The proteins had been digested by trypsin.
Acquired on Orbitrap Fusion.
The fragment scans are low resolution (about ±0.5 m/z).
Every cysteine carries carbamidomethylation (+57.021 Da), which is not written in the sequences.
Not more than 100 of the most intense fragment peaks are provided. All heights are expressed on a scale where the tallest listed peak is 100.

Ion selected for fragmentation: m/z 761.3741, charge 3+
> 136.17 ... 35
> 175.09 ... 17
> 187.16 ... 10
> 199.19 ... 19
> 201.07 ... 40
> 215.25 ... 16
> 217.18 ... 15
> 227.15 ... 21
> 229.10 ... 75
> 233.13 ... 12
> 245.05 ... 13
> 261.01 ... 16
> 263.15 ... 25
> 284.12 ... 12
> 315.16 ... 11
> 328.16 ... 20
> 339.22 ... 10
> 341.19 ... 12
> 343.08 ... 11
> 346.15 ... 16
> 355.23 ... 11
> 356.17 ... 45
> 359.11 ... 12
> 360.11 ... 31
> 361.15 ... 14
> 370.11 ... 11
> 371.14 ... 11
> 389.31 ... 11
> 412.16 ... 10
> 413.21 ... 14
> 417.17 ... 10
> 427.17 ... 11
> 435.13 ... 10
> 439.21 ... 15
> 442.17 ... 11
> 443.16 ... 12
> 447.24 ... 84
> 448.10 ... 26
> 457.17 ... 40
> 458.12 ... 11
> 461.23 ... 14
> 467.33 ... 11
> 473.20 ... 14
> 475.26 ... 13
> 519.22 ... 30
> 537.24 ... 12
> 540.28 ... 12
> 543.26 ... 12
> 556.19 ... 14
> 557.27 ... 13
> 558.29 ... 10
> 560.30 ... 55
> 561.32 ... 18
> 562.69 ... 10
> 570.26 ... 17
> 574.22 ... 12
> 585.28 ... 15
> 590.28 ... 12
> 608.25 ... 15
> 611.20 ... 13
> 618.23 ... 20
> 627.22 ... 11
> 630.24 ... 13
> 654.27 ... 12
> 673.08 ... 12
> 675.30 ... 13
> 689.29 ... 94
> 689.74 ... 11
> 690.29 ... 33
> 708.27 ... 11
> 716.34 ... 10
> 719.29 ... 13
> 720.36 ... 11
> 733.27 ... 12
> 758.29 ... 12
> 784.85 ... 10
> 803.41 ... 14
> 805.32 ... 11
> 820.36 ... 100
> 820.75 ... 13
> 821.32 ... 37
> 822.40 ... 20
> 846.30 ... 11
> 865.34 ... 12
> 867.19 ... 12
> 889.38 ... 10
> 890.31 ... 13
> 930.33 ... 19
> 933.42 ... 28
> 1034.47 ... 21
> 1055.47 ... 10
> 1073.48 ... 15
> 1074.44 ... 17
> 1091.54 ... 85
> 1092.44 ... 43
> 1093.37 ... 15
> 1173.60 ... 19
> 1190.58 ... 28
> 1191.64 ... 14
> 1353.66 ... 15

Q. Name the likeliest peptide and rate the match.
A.
1) VEMITPEEYVGTLMELGQSR (prob. 0.99)

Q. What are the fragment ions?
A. y7 (820.36); y6 (689.29); y10 (1091.54); y4 (447.24); b2 (229.10); y5 (560.30); a2 (201.07); Y immonium (136.17); b3 (360.11); y8 (933.42); y11 (1190.58); y4 iso1 (448.10); y9 (1034.47); y5 iso1 (561.32); y1 (175.09); b9-H2O or y10-NH3 (1074.44); y12 (1353.66); b4 (473.20); y11 iso1 (1191.64); y2-NH3 (245.05); b12^2+ (675.30); y5-NH3 (543.26); b5 (574.22); y8^2+ (467.33)